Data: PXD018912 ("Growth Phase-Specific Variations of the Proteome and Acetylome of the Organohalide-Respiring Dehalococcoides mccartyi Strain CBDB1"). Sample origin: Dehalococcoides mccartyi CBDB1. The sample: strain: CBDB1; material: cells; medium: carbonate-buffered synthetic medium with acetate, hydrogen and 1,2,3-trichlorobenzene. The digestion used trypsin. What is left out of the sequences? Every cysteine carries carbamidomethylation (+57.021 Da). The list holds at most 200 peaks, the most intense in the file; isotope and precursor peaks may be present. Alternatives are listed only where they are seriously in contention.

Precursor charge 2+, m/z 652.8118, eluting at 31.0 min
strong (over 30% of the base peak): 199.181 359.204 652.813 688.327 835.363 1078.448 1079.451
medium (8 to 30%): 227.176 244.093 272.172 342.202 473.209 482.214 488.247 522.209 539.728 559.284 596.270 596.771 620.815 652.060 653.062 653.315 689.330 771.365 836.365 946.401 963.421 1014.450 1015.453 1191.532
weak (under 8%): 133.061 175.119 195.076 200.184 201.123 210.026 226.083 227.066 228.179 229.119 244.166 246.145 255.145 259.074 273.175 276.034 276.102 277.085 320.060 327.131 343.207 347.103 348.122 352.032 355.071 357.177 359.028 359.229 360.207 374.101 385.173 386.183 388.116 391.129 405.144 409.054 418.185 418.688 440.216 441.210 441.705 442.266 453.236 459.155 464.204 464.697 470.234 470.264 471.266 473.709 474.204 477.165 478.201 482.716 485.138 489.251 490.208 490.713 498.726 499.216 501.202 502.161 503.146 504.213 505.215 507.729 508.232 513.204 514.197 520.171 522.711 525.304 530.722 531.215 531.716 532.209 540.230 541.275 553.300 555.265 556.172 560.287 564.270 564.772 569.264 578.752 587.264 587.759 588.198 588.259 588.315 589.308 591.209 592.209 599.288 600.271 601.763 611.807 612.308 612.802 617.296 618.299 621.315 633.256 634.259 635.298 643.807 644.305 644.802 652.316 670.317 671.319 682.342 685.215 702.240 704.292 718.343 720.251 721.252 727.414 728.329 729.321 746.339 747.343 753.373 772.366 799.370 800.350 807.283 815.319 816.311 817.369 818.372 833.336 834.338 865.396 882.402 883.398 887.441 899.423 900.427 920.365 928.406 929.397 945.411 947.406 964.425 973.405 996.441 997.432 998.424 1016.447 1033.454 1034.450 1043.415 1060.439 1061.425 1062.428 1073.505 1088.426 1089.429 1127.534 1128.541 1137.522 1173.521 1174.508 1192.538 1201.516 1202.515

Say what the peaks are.
- 175.119: y1 +R
- 272.172: y2 +P
- 359.204: y3 +S
- 488.247: y4 +E
- 559.284: y5 +A
- 688.327: y6 +E
- 835.363: y7 +M(+15.99)
- 418.185: y7^2
- 963.421: y8 +Q
- 482.214: y8^2
- 1078.448: y9 +D
- 539.728: y9^2
- 1191.532: y10 +L
- 596.270: y10^2
- 227.176: b2 +IL
- 342.202: b3 +D
- 470.264: b4 +Q
- 617.296: b5 +M(+15.99)
- 746.339: b6 +E
- 1033.454: b9 +AES
- 255.145: y2-17
- 470.234: y4-18
- 541.275: y5-18
- 670.317: y6-18
- 771.365: y7-64
- 386.183: y7-64^2
- 899.423: y8-64
- 945.411: y8-18
- 473.209: y8-18^2
- 1014.450: y9-64
- 1060.439: y9-18
- 1061.425: y9-17
- 507.729: y9-64^2
- 530.722: y9-18^2
- 531.215: y9-17^2
- 1127.534: y10-64
- 1173.521: y10-18
- 1174.508: y10-17
- 564.270: y10-64^2
- 587.264: y10-18^2
- 587.759: y10-17^2
- 453.236: b4-17
- 553.300: b5-64
- 599.288: b5-18
- 600.271: b5-17
- 682.342: b6-64
- 728.329: b6-18
- 753.373: b7-64
- 799.370: b7-18
- 800.350: b7-17
- 928.406: b8-18
- 929.397: b8-17
- 199.181: a2
- 442.266: a4
- 718.343: a6
- 620.815: prec-64^2
- 643.807: prec-18^2
- 652.813: prec^2
- 201.123: int. LD-28
- 229.119: int. LD
- 244.093: int. DQ
- 259.074: int. M(+15.99)E-18
- 276.102: int. QM(+15.99)
- 277.085: int. M(+15.99)E
- 348.122: int. M(+15.99)EA
- 357.177: int. LDQ
- 385.173: int. AESP
- 391.129: int. DQM(+15.99)
- 405.144: int. QM(+15.99)E
- 477.165: int. M(+15.99)EAE
- 504.213: int. LDQM(+15.99)
- 520.171: int. DQM(+15.99)E
- 200.184: a2 iso1
- 228.179: b2 iso1
- 273.175: y2 iso1
- 343.207: b3 iso1
- 360.207: y3 iso1
- 418.688: y7^2 iso1
- 471.266: b4 iso1
- 473.709: y8-18^2 iso1
- 482.716: y8^2 iso1
- 489.251: y4 iso1
- 505.215: int. LDQM(+15.99) iso1
- 508.232: y9-64^2 iso1
- 531.716: y9-17^2 iso1
- 540.230: y9^2 iso1
- 560.287: y5 iso1
- 564.772: y10-64^2 iso1
- 588.259: y10-17^2 iso1
- 596.771: y10^2 iso1
- 618.299: b5 iso1
- 621.315: prec-64^2 iso1
- 644.305: prec-18^2 iso1
- 644.802: prec-18^2 iso2
- 653.315: prec^2 iso1
- 671.319: y6-18 iso1
- 689.330: y6 iso1
- 747.343: b6 iso1
- 772.366: y7-64 iso1
- 836.365: y7 iso1
- 900.427: y8-64 iso1
- 964.425: y8 iso1
- 1015.453: y9-64 iso1
- 1034.450: b9 iso1
- 1062.428: y9-17 iso1
- 1079.451: y9 iso1
- 1128.541: y10-64 iso1
- 1192.538: y10 iso1

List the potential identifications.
{"ILDQM(+15.99)EAESPR": 0.99}

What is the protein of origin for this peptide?
Transcription termination/antitermination protein NusG (nusG, A0A916NZE0), residues 109 to 119.

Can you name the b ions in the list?
b2, b3, b4, b5, b6 and b9.

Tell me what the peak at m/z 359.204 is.
The peak at m/z 359.204 belongs to y3, i.e. the last 3 residues (SPR), charge 1+.